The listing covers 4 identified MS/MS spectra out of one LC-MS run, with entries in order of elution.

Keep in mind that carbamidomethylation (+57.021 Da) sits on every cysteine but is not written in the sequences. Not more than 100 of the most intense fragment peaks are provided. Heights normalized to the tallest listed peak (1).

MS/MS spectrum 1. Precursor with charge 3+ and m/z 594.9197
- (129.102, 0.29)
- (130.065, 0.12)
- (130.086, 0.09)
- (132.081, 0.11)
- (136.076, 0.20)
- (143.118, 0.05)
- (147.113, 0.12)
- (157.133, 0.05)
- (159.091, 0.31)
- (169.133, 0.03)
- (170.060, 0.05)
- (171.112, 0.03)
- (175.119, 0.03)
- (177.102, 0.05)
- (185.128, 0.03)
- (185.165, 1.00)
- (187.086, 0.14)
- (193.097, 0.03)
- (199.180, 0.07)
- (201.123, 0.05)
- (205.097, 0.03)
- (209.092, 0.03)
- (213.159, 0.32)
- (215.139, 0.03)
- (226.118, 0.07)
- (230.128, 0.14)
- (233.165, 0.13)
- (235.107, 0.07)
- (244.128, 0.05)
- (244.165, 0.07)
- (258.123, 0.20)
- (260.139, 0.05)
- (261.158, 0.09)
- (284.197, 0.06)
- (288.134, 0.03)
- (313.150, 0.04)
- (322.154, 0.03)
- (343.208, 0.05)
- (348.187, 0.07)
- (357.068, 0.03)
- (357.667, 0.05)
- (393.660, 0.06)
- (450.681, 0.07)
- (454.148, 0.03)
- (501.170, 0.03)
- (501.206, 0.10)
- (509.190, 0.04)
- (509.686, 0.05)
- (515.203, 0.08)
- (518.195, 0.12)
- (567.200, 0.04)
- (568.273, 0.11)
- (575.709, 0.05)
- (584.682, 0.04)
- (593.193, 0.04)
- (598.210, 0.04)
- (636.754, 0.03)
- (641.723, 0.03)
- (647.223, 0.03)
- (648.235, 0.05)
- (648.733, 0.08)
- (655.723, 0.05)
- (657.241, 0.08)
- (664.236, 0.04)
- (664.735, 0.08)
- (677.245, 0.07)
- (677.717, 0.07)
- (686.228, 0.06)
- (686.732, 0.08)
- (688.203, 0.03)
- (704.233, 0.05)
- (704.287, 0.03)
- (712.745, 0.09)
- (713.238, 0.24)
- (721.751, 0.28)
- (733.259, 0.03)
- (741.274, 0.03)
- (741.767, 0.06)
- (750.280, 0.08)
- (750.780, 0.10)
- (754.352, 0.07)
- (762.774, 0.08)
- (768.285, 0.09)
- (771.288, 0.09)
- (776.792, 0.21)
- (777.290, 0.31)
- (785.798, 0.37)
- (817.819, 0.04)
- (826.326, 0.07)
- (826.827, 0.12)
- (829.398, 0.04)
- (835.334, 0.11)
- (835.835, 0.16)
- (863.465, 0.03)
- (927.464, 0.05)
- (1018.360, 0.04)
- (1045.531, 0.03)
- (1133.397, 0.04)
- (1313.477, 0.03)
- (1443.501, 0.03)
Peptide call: LVAWYDNEWGYSNK, carrying a calcium ion in place of two protons (+37.947 Da) at an undetermined site
Confidence: good
Precursor neutral mass: 1781.737 Da
Matched peaks: 129.102 is y1-H2O, 130.086 is y1-NH3, 136.076 is imm. Y, 143.118 is int(VA-CO), 147.113 is y1, 159.091 is imm. W, 171.112 is int(VA), 185.165 is a2, 213.159 is b2, 230.128 is int(AW-CO), 244.128 is y2-NH3, 258.123 is int(AW), 261.158 is y2, 284.197 is b3, 348.187 is y3, 509.190 is y8-H2O(2+), 509.686 is y8-NH3(2+), 518.195 is y8(2+), 567.200 is y9-NH3(2+), 568.273 is y5, 575.709 is y9(2+), 648.235 is y10-H2O(2+), 648.733 is y10-NH3(2+), 657.241 is y10(2+), 741.274 is y11-H2O(2+), 741.767 is y11-NH3(2+), 750.280 is y11(2+), 750.780 is y11(2+) iso1, 754.352 is y6, 776.792 is y12-H2O(2+), 777.290 is y12-NH3(2+), 785.798 is y12(2+), 826.326 is y13-H2O(2+), 826.827 is y13-NH3(2+), 835.334 is y13(2+), 835.835 is y13(2+) iso1, 1018.360 is y8-NH3, 1313.477 is y10

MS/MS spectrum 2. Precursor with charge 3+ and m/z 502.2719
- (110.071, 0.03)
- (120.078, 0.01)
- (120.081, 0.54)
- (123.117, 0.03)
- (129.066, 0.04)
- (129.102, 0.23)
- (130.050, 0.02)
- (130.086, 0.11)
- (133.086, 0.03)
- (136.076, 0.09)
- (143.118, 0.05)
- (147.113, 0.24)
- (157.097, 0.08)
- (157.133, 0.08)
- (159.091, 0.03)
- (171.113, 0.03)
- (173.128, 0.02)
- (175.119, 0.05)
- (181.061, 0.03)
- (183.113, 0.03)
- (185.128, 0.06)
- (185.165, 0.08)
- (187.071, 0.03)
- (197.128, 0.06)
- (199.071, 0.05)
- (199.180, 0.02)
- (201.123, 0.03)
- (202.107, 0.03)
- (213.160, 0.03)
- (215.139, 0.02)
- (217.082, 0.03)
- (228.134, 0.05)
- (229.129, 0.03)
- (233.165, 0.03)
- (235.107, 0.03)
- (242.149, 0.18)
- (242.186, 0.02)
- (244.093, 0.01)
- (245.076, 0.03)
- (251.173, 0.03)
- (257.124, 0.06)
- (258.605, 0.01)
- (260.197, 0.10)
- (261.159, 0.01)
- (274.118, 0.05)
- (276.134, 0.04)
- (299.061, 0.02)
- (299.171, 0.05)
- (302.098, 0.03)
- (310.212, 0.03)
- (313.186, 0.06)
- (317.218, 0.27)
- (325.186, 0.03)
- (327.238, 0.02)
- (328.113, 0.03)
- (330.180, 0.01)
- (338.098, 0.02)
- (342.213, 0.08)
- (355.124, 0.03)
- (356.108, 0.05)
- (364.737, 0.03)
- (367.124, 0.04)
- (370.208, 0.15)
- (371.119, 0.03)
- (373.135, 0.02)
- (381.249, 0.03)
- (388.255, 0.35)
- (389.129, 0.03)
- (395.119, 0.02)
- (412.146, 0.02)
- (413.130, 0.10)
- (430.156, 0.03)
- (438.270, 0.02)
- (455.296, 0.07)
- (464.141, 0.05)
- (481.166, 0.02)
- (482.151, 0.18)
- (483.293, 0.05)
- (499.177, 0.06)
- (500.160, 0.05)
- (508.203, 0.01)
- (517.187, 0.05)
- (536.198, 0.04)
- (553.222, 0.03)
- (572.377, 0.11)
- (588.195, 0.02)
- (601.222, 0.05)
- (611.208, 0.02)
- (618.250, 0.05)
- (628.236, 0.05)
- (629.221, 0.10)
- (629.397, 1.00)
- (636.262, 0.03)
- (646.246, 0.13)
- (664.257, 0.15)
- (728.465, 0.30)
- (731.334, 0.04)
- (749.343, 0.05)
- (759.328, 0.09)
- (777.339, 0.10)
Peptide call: QN[Deamidated]EGSFLVGAIAGLK
Confidence: good
PTMs: deamidation on N2 | Formula: C67H109N17O22 | Calculated mass: 1503.7933 Da | Mass error: +0.4 ppm | Precursor neutral mass: 1503.794 Da
Matched peaks: 120.081 is imm. F, 129.066 is int(GA), 129.102 is y1-H2O, 130.086 is y1-NH3, 143.118 is int(GL-CO), 147.113 is y1, 157.097 is int(VG), 157.133 is int(AI-CO), 171.113 is int(GL), 185.128 is int(AI), 185.165 is int(LV-CO), 187.071 is int(EG), 213.160 is int(LV), 217.082 is int(N[Deamidated]E-CO), 228.134 is int(VGA), 233.165 is int(FL-CO), 235.107 is int(SF), 242.149 is int(GAI), 242.186 is y2-H2O, 244.093 is b2, 245.076 is int(N[Deamidated]E), 251.173 is y5(2+), 260.197 is y2, 261.159 is int(FL), 302.098 is int(N[Deamidated]EG), 313.186 is int(GAIA), 317.218 is y3, 355.124 is b3-H2O, 356.108 is b3-NH3, 364.737 is y8(2+), 373.135 is b3, 388.255 is y4, 389.129 is int(N[Deamidated]EGS), 412.146 is b4-H2O, 413.130 is b4-NH3, 430.156 is b4, 499.177 is b5-H2O, 500.160 is b5-NH3, 517.187 is b5, 572.377 is y6, 629.397 is y7, 636.262 is a6, 646.246 is b6-H2O, 664.257 is b6, 728.465 is y8, 749.343 is a7, 759.328 is b7-H2O, 777.339 is b7

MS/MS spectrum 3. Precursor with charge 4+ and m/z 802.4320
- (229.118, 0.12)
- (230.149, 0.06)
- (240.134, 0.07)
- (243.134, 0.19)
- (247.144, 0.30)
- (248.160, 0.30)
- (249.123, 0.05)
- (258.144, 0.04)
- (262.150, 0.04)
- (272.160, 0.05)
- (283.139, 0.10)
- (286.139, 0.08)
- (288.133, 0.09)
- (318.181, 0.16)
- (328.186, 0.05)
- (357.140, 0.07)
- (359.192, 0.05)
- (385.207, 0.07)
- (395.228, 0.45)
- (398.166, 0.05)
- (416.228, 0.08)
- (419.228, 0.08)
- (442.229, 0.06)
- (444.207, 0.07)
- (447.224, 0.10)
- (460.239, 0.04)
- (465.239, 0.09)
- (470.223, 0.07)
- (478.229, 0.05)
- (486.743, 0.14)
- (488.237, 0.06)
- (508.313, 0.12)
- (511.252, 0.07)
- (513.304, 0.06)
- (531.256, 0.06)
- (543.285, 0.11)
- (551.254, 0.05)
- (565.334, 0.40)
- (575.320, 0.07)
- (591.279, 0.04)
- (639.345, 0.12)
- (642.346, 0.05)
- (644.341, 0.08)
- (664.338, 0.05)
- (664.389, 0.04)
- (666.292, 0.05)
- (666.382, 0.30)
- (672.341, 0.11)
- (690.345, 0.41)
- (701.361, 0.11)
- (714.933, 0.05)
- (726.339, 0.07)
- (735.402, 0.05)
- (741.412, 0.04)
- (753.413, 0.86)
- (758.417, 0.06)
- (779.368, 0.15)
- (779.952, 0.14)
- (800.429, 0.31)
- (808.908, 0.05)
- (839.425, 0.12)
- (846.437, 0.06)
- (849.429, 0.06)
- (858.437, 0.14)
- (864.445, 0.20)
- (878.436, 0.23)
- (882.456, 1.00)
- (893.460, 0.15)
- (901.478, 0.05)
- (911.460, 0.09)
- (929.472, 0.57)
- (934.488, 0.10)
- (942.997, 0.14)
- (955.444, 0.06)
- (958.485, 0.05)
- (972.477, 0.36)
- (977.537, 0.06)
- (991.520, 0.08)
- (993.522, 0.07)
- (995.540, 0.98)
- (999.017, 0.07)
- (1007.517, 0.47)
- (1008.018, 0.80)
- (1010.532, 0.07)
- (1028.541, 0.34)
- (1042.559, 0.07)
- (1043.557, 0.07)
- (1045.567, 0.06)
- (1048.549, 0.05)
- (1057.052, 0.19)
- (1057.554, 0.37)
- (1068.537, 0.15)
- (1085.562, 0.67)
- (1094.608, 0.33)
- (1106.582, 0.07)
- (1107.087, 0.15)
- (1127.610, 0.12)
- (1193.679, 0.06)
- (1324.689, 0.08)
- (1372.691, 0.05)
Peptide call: VFAEKDPANIPW[Trp->Kynurenin]KDLGVEVVIESTGLFTK
Confidence: good
PTMs: oxidation to kynurenine on W12 | Formula: C148H232N34O45 | Calculated mass: 3205.6911 Da | Mass error: +2.4 ppm | Precursor neutral mass: 3205.699 Da
Matched peaks: 229.118 is int(DL), 230.149 is y2-H2O, 240.134 is int(EK-H2O), 243.134 is int(IE), 247.144 is b2, 248.160 is y2, 249.123 is int(FT), 258.144 is int(EK), 272.160 is int(TGL), 283.139 is int(PAN), 286.139 is int(DLG), 288.133 is int(PW[Trp->Kynurenin]), 318.181 is b3, 328.186 is int(VEV), 359.192 is int(STGL), 385.207 is int(DLGV), 395.228 is y3, 398.166 is int(DPAN), 416.228 is int(PW[Trp->Kynurenin]K), 419.228 is a4, 444.207 is int(AEKD), 447.224 is b4, 470.223 is int(EKDP), 478.229 is b9-NH3(2+), 486.743 is b9(2+), 508.313 is y4, 531.256 is int(PW[Trp->Kynurenin]KD), 543.285 is b10(2+), 565.334 is y5, 575.320 is b5, 644.341 is int(PW[Trp->Kynurenin]KDL), 666.382 is y6, 672.341 is b6-H2O, 690.345 is b6, 701.361 is int(PW[Trp->Kynurenin]KDLG), 735.402 is y7-H2O, 753.413 is y7, 858.437 is b8, 864.445 is y8-H2O, 882.456 is y8, 893.460 is b16(2+), 934.488 is b17-NH3(2+), 942.997 is b17(2+), 955.444 is b9-NH3, 972.477 is b9, 977.537 is y9-H2O, 995.540 is y9, 1007.517 is b18(2+), 1008.018 is b18(2+) iso1, 1057.052 is b19(2+), 1057.554 is b19(2+) iso1, 1068.537 is b10-NH3, 1085.562 is b10, 1094.608 is y10, 1106.582 is b20(2+), 1107.087 is b20(2+) iso1, 1193.679 is y11, 1372.691 is b12

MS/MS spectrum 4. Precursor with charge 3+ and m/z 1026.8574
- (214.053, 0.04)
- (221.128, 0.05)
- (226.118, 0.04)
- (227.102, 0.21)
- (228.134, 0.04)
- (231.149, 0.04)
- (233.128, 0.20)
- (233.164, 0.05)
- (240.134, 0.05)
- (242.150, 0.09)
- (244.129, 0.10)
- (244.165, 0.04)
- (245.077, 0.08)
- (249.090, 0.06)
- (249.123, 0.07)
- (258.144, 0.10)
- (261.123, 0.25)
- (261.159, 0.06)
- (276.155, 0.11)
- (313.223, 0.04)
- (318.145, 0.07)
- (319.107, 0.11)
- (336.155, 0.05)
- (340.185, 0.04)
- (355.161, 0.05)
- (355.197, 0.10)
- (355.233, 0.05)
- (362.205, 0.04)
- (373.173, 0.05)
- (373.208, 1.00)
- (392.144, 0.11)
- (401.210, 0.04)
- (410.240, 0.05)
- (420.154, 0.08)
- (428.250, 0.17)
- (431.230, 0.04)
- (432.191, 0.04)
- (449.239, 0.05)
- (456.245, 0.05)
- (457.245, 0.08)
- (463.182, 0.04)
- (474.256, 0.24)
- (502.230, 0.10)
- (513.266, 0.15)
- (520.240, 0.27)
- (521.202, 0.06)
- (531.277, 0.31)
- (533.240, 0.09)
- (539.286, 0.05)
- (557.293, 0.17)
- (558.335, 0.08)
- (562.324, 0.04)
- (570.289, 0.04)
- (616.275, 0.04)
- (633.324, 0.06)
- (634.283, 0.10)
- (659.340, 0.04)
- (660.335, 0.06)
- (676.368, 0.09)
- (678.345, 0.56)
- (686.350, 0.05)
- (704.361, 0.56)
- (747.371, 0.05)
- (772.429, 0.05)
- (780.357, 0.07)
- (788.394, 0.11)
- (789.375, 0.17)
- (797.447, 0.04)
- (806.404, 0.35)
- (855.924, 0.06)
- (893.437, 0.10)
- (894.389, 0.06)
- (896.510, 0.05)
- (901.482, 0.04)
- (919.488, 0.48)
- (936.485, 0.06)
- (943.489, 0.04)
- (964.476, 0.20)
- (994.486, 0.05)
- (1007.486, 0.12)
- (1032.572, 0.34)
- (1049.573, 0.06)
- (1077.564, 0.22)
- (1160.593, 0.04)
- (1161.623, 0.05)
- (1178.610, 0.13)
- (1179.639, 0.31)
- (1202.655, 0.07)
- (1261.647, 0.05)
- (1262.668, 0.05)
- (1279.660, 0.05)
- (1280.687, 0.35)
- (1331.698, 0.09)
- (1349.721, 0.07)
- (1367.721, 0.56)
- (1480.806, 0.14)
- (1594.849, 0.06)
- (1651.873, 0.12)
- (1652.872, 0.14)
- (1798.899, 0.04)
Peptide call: ALKDEFPYLTTM[Oxidation]GNLSTFLLQFGTPEK via the M+1 peak
Confidence: firm
PTMs: oxidation on M12 | Formula: C142H217N31O43S | Calculated mass: 3076.5467 Da | Precursor neutral mass: 3077.550 Da (M+1 peak)
Matched peaks: 221.128 is int(TF-CO), 227.102 is int(PE), 228.134 is int(NL), 233.128 is int(PY-CO), 233.164 is int(FL-CO), 242.150 is int(LQ), 244.129 is int(KD), 245.077 is int(DE), 249.090 is int(TM[Oxidation]), 249.123 is int(TF), 258.144 is y2-H2O, 261.123 is int(PY), 261.159 is int(FL), 276.155 is y2, 313.223 is b3, 318.145 is int(STF-H2O), 319.107 is int(M[Oxidation]GN), 336.155 is int(STF), 355.161 is int(KDE-H2O), 355.197 is y3-H2O, 355.233 is int(LLQ), 362.205 is int(TFL), 373.173 is int(KDE), 373.208 is y3, 392.144 is int(DEF), 401.210 is b7(2+), 410.240 is b4-H2O, 420.154 is int(TM[Oxidation]GN), 428.250 is b4, 432.191 is int(M[Oxidation]GNL), 449.239 is int(LSTF), 456.245 is y4-H2O, 474.256 is y4, 513.266 is y5-H2O, 520.240 is int(KDEF), 531.277 is y5, 539.286 is b9(2+), 557.293 is b5, 660.335 is y6-H2O, 676.368 is a6, 678.345 is y6, 686.350 is b6-H2O, 704.361 is b6, 788.394 is y7-H2O, 789.375 is y7-NH3, 806.404 is y7, 855.924 is b15(2+), 901.482 is y8-H2O, 919.488 is y8, 936.485 is a8, 964.476 is b8, 1032.572 is y9, 1077.564 is b9, 1160.593 is b10-H2O, 1161.623 is y10-H2O, 1178.610 is b10, 1179.639 is y10, 1261.647 is b11-H2O, 1262.668 is y11-H2O, 1279.660 is b11, 1280.687 is y11, 1349.721 is y12-H2O, 1367.721 is y12, 1480.806 is y13, 1594.849 is y14, 1651.873 is y15, 1652.872 is y15 iso1, 1798.899 is y16

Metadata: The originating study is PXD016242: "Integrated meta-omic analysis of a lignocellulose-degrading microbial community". A cellulose-degrading, methane-producing microbial consortium (SEM1b) enriched from a biogas reactor was grown on spruce cellulose and sampled over its life cycle at eight time points in triplicate flasks. Metaproteomics, with metatranscriptomics and metabolomics, was used to estimate absolute protein and RNA levels and protein-to-RNA ratios per population over time. Sample conditions: organism: SEM1b microbial consortium (Ruminiclostridium thermocellum, Coprothermobacter proteolyticus, Methanothermobacter thermautotrophicus and others); material: cells from culture; medium: spruce cellulose medium; time: 13 h. The proteins had been digested by trypsin. Acquisition details: instrument Q Exactive, fragmentation HCD.